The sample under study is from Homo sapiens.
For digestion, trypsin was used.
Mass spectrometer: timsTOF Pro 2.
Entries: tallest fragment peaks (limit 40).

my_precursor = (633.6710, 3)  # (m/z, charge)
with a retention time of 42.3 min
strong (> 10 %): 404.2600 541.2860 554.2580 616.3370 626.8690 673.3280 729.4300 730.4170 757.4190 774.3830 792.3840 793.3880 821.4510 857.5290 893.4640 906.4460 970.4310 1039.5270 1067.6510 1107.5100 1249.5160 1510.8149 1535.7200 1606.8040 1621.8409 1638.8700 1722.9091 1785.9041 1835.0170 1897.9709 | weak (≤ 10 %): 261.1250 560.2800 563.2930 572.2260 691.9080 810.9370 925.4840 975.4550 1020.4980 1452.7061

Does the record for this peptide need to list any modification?
Yes. Modification entry: oxidation on M2.

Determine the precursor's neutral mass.
1897.991 Da, obtained as 3 × (m/z − 1.00728).

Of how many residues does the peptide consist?
Residue count: 16.

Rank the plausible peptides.
1. IM(ox)QEEGQPLKLPDTKR, probability 99%

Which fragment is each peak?
b2 261.1250, y3 404.2600, y5 616.3370, y11++ 626.8690, y14-H2O++ 810.9370, y15++ 893.4640, y9 1067.6510, y13 1510.8149, y14-NH3 1621.8409, y14 1638.8700, y15 1785.9041